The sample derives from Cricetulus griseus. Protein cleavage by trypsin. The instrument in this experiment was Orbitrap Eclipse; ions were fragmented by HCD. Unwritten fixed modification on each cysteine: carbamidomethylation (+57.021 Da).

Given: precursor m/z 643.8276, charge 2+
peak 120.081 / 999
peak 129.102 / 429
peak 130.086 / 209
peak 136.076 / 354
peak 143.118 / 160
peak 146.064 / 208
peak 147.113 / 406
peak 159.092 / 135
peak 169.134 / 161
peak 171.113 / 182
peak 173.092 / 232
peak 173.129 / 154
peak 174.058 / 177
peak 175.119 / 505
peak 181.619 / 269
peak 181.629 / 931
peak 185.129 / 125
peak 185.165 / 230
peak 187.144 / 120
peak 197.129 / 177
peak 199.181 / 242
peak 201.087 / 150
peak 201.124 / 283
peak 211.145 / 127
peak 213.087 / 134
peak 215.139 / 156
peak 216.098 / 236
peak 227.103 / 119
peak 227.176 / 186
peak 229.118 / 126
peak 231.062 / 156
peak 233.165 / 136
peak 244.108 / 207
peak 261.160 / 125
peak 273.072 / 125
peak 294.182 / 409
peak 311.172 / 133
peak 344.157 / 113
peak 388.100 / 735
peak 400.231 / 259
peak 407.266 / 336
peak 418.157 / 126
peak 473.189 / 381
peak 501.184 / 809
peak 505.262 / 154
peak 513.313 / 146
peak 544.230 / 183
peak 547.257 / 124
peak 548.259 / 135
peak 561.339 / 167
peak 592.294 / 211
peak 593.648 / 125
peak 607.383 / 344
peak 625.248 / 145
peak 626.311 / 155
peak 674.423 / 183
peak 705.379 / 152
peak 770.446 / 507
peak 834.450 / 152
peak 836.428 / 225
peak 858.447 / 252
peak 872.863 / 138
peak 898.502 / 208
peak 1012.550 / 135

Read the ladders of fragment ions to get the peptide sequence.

The precursor m/z of 643.8276 at charge 2+ translates to a neutral mass of 1285.641 Da.

Series: y; read from: C-terminus; start: water plus a proton (19.018):
y1 147.113: +128.095 = K
y2 294.182: +147.069 = F
y3 407.266: +113.084 = L/I
y5 607.383: +200.117 = tentatively L/I + S, or T + V, order unknown
y6 770.446: +163.063 = Y
y7 898.502: +128.056 = Q
y8 1012.550: +114.048 = N
What is left from the last y ion to MH+: 274.10 = a mass that would fit H + H

These singly charged ions give only part of the sequence: [274.10]NQY[200.117]LFK. L = Leu or Ile.

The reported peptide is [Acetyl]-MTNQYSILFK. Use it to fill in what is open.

274.10: [Acetyl]-MT, 274.099 by calculation
200.117: SI, 200.116 by calculation
Total: 1285.638 Da calculated, 1285.641 Da from the precursor.

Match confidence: almost certain, 99%
Fragment assignments:
immonium F: 120.081
y1-H2O: 129.102
y1-NH3: 130.086
immonium Y: 136.076
a1: 146.064
y1: 147.113
b1: 174.058
y2: 294.182
internal-TNQ: 344.157
y3: 407.266
y5: 607.383
y6: 770.446
y7: 898.502
y8: 1012.550